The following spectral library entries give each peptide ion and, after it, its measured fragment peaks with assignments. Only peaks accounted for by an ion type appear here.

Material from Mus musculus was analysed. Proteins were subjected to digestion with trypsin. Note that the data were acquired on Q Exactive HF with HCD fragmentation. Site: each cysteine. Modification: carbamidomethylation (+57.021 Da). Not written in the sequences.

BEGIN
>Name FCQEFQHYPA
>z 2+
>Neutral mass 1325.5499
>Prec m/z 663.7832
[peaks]
peak_mz:120.081; y:771; assignment:immonium F
peak_mz:133.042; y:86; assignment:immonium C(cam)
peak_mz:136.075; y:206; assignment:immonium Y
peak_mz:187.107; y:1000; assignment:y2
peak_mz:258.108; y:51; assignment:internal QE
peak_mz:266.124; y:66; assignment:internal QH
peak_mz:273.132; y:77; assignment:internal HY-CO
peak_mz:280.110; y:118; assignment:a2
peak_mz:289.096; y:67; assignment:internal CQ
peak_mz:301.129; y:183; assignment:internal HY
peak_mz:308.105; y:303; assignment:b2
peak_mz:350.171; y:92; assignment:y3
peak_mz:405.177; y:56; assignment:internal QEF
peak_mz:413.193; y:99; assignment:internal FQH
peak_mz:418.139; y:51; assignment:internal CQE
peak_mz:429.188; y:65; assignment:internal QHY
peak_mz:436.163; y:59; assignment:b3
peak_mz:487.229; y:69; assignment:y4
peak_mz:489.200; y:53; assignment:b7 2+
peak_mz:542.233; y:69; assignment:internal EFQH
peak_mz:565.206; y:66; assignment:b4
peak_mz:576.252; y:79; assignment:internal FQHY
peak_mz:977.397; y:86; assignment:b7
END
Match confidence: near certain, 99%

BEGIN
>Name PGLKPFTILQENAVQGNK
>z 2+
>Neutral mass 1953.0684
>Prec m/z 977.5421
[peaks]
peak_mz:120.081; y:73; assignment:immonium F
peak_mz:129.102; y:1000; assignment:y1-H2O
peak_mz:147.113; y:148; assignment:y1
peak_mz:155.081; y:753; assignment:b2
peak_mz:226.154; y:127; assignment:internal KP
peak_mz:240.170; y:177; assignment:a3
peak_mz:242.186; y:206; assignment:internal LK
peak_mz:261.156; y:73; assignment:y2
peak_mz:268.165; y:806; assignment:b3
peak_mz:299.208; y:73; assignment:internal GLK
peak_mz:318.177; y:171; assignment:y3
peak_mz:396.259; y:441; assignment:b4
peak_mz:429.207; y:125; assignment:y4-NH3
peak_mz:446.236; y:192; assignment:y4
peak_mz:730.382; y:87; assignment:y7
peak_mz:843.963; y:93; assignment:y15 2+
peak_mz:854.514; y:83; assignment:b8
peak_mz:859.428; y:88; assignment:y8
peak_mz:969.014; y:78; assignment:p-NH3 2+
peak_mz:987.480; y:85; assignment:y9
peak_mz:1100.579; y:135; assignment:y10
peak_mz:1213.645; y:74; assignment:y11
peak_mz:1314.689; y:74; assignment:y12
peak_mz:1508.831; y:78; assignment:b14
peak_mz:1558.827; y:518; assignment:y14
END
Match confidence: near certain, 99%

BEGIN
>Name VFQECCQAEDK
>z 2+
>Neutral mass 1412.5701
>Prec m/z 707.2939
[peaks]
peak_mz:120.081; y:938; assignment:immonium F
peak_mz:129.102; y:183; assignment:y1-H2O
peak_mz:130.086; y:83; assignment:y1-NH3
peak_mz:133.043; y:144; assignment:immonium C(cam)
peak_mz:147.112; y:168; assignment:y1
peak_mz:219.148; y:1000; assignment:a2
peak_mz:247.143; y:340; assignment:b2
peak_mz:258.109; y:128; assignment:internal QE
peak_mz:262.139; y:368; assignment:y2
peak_mz:276.133; y:266; assignment:internal FQ
peak_mz:289.095; y:87; assignment:internal CQ
peak_mz:373.169; y:128; assignment:y3-H2O
peak_mz:375.201; y:129; assignment:b3
peak_mz:391.181; y:157; assignment:y3
peak_mz:449.125; y:82; assignment:internal CCQ
peak_mz:455.676; y:79; assignment:y7 2+
peak_mz:462.218; y:281; assignment:y4
peak_mz:573.252; y:92; assignment:y5-NH3
peak_mz:575.216; y:397; assignment:y9-H2O 2+
peak_mz:590.276; y:115; assignment:y5
peak_mz:750.307; y:195; assignment:y6
peak_mz:910.336; y:327; assignment:y7
peak_mz:1021.371; y:101; assignment:y8-H2O
peak_mz:1039.379; y:499; assignment:y8
peak_mz:1150.413; y:289; assignment:y9-NH3
peak_mz:1167.441; y:255; assignment:y9
END
Match confidence: near certain, 99%